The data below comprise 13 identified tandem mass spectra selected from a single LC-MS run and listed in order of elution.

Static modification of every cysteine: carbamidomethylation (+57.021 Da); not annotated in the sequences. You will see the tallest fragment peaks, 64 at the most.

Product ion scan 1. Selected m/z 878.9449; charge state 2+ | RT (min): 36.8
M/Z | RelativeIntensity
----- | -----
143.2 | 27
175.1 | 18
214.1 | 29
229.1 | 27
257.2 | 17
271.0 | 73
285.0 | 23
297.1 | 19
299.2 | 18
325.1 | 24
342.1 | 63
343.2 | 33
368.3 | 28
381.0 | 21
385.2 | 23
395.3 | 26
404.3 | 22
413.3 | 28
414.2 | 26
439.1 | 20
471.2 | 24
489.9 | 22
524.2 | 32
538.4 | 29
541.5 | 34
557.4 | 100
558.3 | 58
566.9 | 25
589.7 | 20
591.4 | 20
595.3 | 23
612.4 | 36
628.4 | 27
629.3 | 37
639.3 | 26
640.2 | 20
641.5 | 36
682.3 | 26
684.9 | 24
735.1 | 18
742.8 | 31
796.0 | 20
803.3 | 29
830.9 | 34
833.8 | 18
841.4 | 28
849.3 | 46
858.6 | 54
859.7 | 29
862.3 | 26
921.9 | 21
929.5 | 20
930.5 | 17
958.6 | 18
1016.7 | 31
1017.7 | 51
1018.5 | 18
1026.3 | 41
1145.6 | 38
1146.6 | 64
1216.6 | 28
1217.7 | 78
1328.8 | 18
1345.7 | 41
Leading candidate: AAQAAQAESATEAPLTAR (99%)
Mods: none
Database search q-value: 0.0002
Measured neutral mass: 1755.875 Da
Order taken from the database: T11-E12, P14-A17
Interpreted peaks: 143.2: b2, 175.1: y1, 271.0: b3, 325.1: b4-NH3, 342.1: b4, 385.2: a5, 395.3: b5-H2O, 413.3: b5, 524.2: b6-NH3, 541.5: b6, 557.4: y5, 595.3: b7-NH3, 612.4: b7, 628.4: y6, 858.6: y8, 859.7: y8 iso1, 929.5: y9, 1016.7: y10, 1145.6: y11, 1216.6: y12

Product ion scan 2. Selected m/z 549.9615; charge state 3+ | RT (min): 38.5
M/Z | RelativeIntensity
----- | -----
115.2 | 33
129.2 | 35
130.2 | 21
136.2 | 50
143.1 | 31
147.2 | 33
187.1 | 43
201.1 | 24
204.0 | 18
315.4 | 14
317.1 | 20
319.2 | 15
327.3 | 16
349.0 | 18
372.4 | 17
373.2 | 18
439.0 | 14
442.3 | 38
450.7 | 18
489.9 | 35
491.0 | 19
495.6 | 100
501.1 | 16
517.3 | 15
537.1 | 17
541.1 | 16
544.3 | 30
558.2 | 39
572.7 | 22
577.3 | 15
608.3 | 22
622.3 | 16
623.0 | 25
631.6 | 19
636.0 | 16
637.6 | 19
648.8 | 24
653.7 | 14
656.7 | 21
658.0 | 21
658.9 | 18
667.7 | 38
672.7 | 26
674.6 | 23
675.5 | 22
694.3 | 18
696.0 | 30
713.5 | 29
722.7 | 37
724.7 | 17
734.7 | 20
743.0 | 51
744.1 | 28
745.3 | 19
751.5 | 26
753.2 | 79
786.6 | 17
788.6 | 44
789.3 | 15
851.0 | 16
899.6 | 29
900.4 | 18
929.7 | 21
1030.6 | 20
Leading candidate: YPNDKTGQINTVLGK (99%)
Mods: none
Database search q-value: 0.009
Measured neutral mass: 1646.863 Da
Order taken from the database: K5-Q8, I9-V12
Interpreted peaks: 204.0: y2, 317.1: y3, 372.4: y7 2+, 489.9: b4, 495.6: y14 3+, 637.6: y12 2+, 694.3: y13 2+, 722.7: b13 2+, 743.0: y14 2+, 751.5: b14 2+

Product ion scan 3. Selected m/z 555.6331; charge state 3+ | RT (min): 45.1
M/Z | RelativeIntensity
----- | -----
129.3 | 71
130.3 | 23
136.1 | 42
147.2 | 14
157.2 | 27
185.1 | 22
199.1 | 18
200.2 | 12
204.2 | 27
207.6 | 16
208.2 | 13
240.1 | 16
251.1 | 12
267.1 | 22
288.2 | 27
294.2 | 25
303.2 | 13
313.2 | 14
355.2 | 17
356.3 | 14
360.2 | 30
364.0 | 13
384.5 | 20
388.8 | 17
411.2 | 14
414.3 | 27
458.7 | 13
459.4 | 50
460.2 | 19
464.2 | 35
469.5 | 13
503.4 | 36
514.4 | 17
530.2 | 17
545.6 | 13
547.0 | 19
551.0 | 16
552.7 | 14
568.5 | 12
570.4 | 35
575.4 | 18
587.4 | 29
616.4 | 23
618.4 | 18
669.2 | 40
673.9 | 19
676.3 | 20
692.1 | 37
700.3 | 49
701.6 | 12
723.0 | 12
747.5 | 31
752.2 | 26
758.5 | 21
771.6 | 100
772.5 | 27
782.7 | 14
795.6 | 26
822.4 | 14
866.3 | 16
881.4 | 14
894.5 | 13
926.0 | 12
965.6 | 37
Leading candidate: TTEKDGYVALQVGVGK (99%)
Mods: none
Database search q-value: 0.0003
Protein: Large ribosomal subunit protein uL3 (rplC, A9W4Q1)
Species: Methylorubrum extorquens
Measured neutral mass: 1663.877 Da
Order taken from the database: T2-D5, G6-Y7
Interpreted peaks: 129.3: y1-H2O, 136.1: Imm-Y, 147.2: y1, 185.1: b2-H2O, 204.2: y2, 288.2: b5 2+, 303.2: y3, 360.2: y4, 459.4: y5, 575.4: b5, 587.4: y6, 700.3: y7, 771.6: y8, 772.5: y8 iso1, 782.7: y15 2+, 795.6: b7, 894.5: b8, 965.6: b9

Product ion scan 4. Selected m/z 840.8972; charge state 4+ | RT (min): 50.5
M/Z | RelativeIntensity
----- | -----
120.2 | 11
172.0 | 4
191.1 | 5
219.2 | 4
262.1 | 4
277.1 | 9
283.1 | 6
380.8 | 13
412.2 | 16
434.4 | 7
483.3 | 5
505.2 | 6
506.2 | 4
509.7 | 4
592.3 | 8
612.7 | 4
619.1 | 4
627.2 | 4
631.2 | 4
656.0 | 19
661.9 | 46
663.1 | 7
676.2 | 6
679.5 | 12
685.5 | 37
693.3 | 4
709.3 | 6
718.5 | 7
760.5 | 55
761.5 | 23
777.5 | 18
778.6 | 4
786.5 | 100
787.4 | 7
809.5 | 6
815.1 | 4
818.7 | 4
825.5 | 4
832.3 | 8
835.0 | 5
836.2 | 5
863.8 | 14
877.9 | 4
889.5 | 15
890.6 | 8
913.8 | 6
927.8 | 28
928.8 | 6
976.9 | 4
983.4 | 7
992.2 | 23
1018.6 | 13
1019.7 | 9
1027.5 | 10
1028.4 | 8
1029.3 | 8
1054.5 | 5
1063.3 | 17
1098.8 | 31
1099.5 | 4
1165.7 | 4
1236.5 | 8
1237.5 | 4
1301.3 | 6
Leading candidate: ECGLHLHRPEGDVAPGQEAAAFEEPASAATSR (99%)
Mods: only the fixed ones
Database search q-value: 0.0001
Protein: Adenosine 5'-phosphosulfate reductase (cysH, A0A1S1P297)
Species: Methylorubrum extorquens
Measured neutral mass: 3359.560 Da
Order taken from the database: E1-A14, P25-A26, A29-R32
Interpreted peaks: 120.2: Imm-F, 380.8: y8 2+, 434.4: y4, 505.2: y5, 592.3: y6, 661.9: b18 3+, 685.5: b19 3+, 760.5: y8, 761.5: y8 iso1, 777.5: b14-H2O 2+, 786.5: b14 2+, 818.7: y16 2+, 835.0: b15 2+, 863.8: b16 2+, 889.5: y9, 890.6: y9 iso1, 927.8: b17 2+, 992.2: b18 2+, 1018.6: y10, 1019.7: y10 iso1, 1027.5: b19 2+, 1029.3: y21-H2O 2+, 1063.3: b20 2+, 1098.8: b21 2+, 1165.7: y11, 1236.5: y12 or b23 2+, 1301.3: b24 2+

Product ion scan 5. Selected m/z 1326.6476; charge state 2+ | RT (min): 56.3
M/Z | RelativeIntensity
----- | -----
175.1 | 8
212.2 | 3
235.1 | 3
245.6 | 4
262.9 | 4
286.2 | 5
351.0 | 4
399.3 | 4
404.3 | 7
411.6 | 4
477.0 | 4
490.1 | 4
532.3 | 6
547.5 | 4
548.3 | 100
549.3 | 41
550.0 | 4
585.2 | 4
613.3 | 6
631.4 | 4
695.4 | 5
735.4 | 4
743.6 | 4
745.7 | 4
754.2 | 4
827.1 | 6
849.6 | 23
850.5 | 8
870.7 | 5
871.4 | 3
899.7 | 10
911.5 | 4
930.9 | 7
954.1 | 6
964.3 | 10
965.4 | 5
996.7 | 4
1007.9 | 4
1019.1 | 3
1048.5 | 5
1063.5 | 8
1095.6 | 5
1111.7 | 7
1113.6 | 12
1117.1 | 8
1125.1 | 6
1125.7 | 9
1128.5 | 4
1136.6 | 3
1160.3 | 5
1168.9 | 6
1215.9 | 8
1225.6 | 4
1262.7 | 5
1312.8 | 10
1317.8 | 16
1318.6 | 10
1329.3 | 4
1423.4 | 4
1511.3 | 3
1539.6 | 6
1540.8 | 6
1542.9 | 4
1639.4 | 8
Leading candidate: LVHGQCFATVGAVSNPDHMNISLGK (90%)
Mods: only the fixed ones
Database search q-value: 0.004
Protein: Large ribosomal subunit protein uL2 (rplB, A9W4Q4)
Species: Methylorubrum extorquens
Measured neutral mass: 2651.281 Da
Order taken from the database: L1-C6, F7-A8, T9-V10, G11-V13, P16-D17, H18-M19, N20-I21, S22-K25
Interpreted peaks: 404.3: y4, 631.4: y6, 695.4: b6, 870.7: y17 2+, 899.7: y8, 1095.6: b10-H2O, 1111.7: y10, 1113.6: b10, 1225.6: y11, 1312.8: y12, 1317.8: prec-H2O 2+

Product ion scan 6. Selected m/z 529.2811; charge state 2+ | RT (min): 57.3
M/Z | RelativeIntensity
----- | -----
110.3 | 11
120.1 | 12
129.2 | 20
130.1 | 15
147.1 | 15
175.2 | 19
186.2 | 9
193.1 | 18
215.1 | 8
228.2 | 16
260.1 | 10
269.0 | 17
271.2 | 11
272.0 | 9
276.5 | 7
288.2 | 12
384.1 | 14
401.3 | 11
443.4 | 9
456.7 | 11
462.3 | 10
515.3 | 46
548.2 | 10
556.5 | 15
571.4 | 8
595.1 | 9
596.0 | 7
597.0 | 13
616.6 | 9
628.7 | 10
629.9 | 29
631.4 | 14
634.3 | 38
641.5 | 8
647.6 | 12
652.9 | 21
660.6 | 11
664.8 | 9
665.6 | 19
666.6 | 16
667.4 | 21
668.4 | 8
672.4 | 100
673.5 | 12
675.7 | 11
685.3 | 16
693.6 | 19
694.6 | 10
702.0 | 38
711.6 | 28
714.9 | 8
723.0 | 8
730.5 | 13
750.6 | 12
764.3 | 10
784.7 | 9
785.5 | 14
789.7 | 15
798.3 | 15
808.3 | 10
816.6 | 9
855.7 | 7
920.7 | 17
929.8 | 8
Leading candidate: HMDLVAMLK (90%)
Mods: none
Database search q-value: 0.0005
Measured neutral mass: 1056.548 Da
Order taken from the database: L4-V5
Interpreted peaks: 129.2: y1-H2O, 147.1: y1, 260.1: y2, 269.0: b2, 384.1: b3, 462.3: y4, 667.4: b6, 668.4: b6 iso1, 789.7: y7, 798.3: b7, 920.7: y8

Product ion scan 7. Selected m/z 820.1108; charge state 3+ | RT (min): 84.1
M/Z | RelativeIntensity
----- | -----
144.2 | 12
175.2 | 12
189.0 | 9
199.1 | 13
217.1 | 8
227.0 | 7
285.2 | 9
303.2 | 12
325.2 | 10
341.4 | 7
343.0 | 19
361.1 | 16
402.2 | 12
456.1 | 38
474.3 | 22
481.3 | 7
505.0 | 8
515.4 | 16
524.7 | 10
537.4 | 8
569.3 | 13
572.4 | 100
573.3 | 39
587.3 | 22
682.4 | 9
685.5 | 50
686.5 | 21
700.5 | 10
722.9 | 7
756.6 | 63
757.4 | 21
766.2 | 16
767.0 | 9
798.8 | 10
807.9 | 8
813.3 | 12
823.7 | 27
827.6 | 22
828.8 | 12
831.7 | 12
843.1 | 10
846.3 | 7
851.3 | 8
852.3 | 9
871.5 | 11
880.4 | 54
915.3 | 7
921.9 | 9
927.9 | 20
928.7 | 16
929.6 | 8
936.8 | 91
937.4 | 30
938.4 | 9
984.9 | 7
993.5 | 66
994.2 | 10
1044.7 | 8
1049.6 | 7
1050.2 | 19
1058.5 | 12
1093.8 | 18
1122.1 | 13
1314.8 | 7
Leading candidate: DTGSLILIDRETTDTAALGLVQR (99%)
Mods: none
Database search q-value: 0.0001
Protein: Sulfate adenylyltransferase subunit 1 (cysN, A9W4X1)
Species: Methylorubrum extorquens
Measured neutral mass: 2457.311 Da
Order taken from the database: D1-T2, G3-S4, D9-T12, T13-T15
Interpreted peaks: 175.2: y1, 189.0: a2, 199.1: b2-H2O, 217.1: b2, 285.2: y2-H2O, 303.2: y2, 361.1: b4, 402.2: y3, 474.3: b5, 515.4: y4, 569.3: b6-H2O, 572.4: y5, 573.3: y5 iso1, 587.3: b6, 682.4: b7-H2O, 685.5: y6, 686.5: y6 iso1, 700.5: b7, 756.6: y7, 766.2: y14 2+ or b14 2+, 823.7: y15 2+, 827.6: y8, 843.1: b16-H2O 2+, 852.3: b16 2+, 880.4: y16 2+, 936.8: y17 2+, 993.5: y18 2+, 1049.6: y19 2+, 1122.1: y21 2+, 1314.8: b12

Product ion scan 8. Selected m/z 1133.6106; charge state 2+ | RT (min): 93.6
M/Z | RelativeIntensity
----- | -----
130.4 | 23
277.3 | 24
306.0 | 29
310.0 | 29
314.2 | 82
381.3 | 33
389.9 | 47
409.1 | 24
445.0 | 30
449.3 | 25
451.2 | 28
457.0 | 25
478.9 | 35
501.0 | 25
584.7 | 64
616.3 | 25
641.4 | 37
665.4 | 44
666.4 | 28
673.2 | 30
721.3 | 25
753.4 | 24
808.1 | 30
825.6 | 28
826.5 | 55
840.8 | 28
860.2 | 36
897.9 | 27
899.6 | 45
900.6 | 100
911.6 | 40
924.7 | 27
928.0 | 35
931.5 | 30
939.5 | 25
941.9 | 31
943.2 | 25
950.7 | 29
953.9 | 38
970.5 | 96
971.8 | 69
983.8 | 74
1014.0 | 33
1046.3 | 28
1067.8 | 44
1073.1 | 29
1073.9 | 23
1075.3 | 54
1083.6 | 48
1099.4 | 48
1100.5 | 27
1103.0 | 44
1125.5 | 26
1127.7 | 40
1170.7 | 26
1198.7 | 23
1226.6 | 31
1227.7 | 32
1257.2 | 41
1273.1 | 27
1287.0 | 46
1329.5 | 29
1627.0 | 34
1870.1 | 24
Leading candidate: LAEMPVIALTGTVAPDAIEQAR (90%)
Mods: none
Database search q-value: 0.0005
Measured neutral mass: 2265.207 Da
Order taken from the database: L1-E3, P5-V6, I7-A8, L9-T10, T12-V13, P15-A17, I18-R22
Interpreted peaks: 314.2: b3, 445.0: b4, 616.3: y5, 641.4: b6, 721.3: y14 2+, 825.6: b8, 899.6: y8, 911.6: y18 2+, 970.5: y9, 1125.5: prec-NH3 2+, 1170.7: y11, 1227.7: y12

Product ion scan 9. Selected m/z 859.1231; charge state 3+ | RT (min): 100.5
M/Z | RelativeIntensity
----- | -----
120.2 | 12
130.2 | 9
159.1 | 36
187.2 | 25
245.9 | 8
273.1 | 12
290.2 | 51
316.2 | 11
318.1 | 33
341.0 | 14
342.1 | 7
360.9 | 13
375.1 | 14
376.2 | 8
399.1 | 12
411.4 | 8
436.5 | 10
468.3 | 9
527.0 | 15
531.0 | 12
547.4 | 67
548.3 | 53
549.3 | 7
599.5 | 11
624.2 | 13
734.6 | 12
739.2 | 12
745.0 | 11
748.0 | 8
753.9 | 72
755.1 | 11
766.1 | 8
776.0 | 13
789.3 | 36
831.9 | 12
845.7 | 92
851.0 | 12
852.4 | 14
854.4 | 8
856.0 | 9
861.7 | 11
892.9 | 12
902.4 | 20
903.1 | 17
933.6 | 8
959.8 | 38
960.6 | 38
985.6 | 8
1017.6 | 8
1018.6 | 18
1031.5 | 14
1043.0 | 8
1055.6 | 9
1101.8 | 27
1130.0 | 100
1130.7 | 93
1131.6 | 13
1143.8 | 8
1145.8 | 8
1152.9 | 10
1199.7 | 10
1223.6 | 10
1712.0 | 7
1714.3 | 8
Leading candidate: MWGPADDILAPVRPAPLIDPFQR (90%)
Mods: none
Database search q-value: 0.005
Protein: GTP 3',8-cyclase (moaA, A0A2N9AQZ0)
Species: Methylorubrum extorquens
Measured neutral mass: 2574.347 Da
Order taken from the database: M1-W2, P4-D6, P11-A15, P16-D19, P20-R23
Interpreted peaks: 120.2: Imm-F, 159.1: Imm-W, 290.2: a2, 318.1: b2, 375.1: b3, 547.4: y4, 734.6: y20 3+, 753.9: y13 2+, 789.3: y14 2+, 845.7: y15 2+, 892.9: y16-H2O 2+ or b17-NH3 2+, 902.4: y16 2+, 959.8: y17 2+, 985.6: y8, 1130.0: y21 2+

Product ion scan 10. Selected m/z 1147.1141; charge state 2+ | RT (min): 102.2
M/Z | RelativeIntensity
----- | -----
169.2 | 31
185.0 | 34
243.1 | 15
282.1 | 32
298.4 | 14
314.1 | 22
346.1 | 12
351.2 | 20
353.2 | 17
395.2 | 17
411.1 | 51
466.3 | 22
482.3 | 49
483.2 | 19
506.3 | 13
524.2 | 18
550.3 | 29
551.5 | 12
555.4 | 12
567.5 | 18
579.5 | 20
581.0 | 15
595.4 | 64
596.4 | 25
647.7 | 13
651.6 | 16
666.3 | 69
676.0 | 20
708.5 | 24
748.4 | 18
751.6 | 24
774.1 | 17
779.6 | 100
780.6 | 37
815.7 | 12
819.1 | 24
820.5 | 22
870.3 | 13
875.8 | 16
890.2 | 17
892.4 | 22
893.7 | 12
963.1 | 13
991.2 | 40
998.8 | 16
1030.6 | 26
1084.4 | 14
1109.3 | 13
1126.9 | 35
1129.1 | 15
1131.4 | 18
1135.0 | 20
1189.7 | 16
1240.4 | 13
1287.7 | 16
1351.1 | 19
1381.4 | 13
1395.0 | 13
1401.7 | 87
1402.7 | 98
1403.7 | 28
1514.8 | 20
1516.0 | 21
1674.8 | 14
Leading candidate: ALLPALEALPDWNAATTEAAVR (90%)
Mods: none
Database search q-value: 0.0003
Protein: Glutamate--tRNA ligase 1 (gltX1, A9W910)
Species: Methylorubrum extorquens
Measured neutral mass: 2292.214 Da
Order taken from the database: A1-L2, P10-D11, W12-R22
Interpreted peaks: 185.0: b2, 298.4: b3, 395.2: b4, 466.3: b5, 579.5: b6, 595.4: y11 2+, 708.5: b7, 751.6: a8, 779.6: b8, 780.6: b8 iso1, 892.4: b9, 998.8: y19 2+, 1189.7: y11, 1287.7: y12-NH3, 1401.7: y13, 1514.8: y14, 1516.0: y14 iso1

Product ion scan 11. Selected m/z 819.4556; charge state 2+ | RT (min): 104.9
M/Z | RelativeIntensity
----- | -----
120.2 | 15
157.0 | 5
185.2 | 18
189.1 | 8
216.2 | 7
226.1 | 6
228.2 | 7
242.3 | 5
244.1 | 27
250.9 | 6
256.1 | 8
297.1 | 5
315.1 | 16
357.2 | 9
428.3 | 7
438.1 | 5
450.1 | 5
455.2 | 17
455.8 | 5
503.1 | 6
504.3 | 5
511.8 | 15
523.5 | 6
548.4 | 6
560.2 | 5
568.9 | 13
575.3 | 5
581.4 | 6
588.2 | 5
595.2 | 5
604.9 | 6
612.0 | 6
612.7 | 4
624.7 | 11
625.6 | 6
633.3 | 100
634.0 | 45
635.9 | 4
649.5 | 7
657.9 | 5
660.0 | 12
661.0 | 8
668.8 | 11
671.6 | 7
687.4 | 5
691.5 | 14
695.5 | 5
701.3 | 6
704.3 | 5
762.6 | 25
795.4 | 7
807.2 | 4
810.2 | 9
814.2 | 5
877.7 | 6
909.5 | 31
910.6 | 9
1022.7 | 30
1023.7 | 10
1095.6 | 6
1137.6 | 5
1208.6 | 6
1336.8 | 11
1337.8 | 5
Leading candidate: HLAQLQAFLNEALAV (99%)
Mods: none
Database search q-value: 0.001
Measured neutral mass: 1636.897 Da
Order taken from the database: H1-Q6, A14-V15
Interpreted peaks: 120.2: Imm-F, 189.1: y2, 511.8: b9 2+, 568.9: b10 2+, 633.3: b11 2+, 668.8: b12 2+, 691.5: b6, 762.6: b7, 909.5: b8, 910.6: b8 iso1, 1022.7: b9, 1023.7: b9 iso1, 1336.8: b12, 1337.8: b12 iso1

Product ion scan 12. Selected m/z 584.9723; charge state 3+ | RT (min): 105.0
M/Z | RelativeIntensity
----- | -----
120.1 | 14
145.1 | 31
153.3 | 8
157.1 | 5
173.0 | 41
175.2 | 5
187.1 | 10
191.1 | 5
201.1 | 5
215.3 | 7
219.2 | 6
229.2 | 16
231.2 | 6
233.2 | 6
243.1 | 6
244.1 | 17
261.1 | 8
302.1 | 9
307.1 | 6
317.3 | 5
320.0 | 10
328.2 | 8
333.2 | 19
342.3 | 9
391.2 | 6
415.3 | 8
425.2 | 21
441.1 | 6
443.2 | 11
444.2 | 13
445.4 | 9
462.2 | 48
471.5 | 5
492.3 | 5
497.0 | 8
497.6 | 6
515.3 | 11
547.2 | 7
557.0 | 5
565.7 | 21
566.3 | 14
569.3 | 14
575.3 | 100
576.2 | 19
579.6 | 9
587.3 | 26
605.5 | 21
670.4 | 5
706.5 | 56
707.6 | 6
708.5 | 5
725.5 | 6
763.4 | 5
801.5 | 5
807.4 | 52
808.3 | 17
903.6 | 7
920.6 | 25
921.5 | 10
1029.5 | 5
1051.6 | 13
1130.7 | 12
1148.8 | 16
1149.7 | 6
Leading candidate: TAAFTLPMLTMLETGR (99%)
Mods: none
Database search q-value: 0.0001
Measured neutral mass: 1751.895 Da
Order taken from the database: T1-A2, T14-G15
Interpreted peaks: 120.1: Imm-F, 145.1: a2, 157.1: y1-H2O, 173.0: b2, 175.2: y1, 244.1: b3, 333.2: y3, 391.2: b4, 444.2: y4-H2O, 462.2: y4, 492.3: b5, 515.3: b10-H2O 2+, 575.3: y5, 576.2: y5 iso1, 587.3: b6-H2O, 605.5: b6, 706.5: y6, 707.6: y6 iso1, 807.4: y7, 808.3: y7 iso1, 920.6: y8, 921.5: y8 iso1, 1029.5: b10-H2O, 1051.6: y9, 1148.8: y10, 1149.7: y10 iso1

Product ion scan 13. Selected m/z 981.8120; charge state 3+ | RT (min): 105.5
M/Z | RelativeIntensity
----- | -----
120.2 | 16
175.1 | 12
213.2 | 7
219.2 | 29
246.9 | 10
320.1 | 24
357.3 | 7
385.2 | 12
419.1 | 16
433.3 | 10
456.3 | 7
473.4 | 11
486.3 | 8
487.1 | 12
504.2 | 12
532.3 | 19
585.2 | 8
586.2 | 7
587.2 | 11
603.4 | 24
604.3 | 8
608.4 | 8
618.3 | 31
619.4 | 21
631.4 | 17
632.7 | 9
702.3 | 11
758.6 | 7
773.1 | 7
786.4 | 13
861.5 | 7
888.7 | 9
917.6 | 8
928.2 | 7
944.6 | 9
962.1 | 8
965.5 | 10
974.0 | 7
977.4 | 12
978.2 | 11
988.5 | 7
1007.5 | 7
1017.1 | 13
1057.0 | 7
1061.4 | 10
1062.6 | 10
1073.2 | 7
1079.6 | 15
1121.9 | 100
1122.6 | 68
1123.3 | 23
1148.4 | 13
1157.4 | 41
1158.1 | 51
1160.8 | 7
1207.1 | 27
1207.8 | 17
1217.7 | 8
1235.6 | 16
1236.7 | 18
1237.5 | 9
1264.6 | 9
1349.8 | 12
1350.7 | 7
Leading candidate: VFGDLVAPLGSLGFGYDPMFRPEGMDR (90%)
Mods: none
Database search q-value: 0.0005
Protein: dITP/XTP pyrophosphatase (TK0001_6056, A0A2N9AZ69)
Species: Methylorubrum extorquens
Measured neutral mass: 2942.414 Da
Order taken from the database: V1-D4, L9-S11, L12-D17, P18-M19, F20-D26
Interpreted peaks: 120.2: Imm-F, 175.1: y1, 219.2: a2, 419.1: b4, 504.2: y8 2+ or a5, 532.3: b5, 618.3: y10 2+, 631.4: b6, 702.3: b7, 944.6: y16 2+, 1007.5: y8, 1073.2: y19 2+, 1121.9: y20 2+, 1157.4: y21 2+, 1235.6: y10

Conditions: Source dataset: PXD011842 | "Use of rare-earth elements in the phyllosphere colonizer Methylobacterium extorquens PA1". Material from Methylorubrum extorquens PA1 was analysed. Enzyme used for proteolysis: trypsin. Data were collected with HCD fragmentation on Orbitrap Fusion. MS2 resolution: low (0.5 m/z tolerance).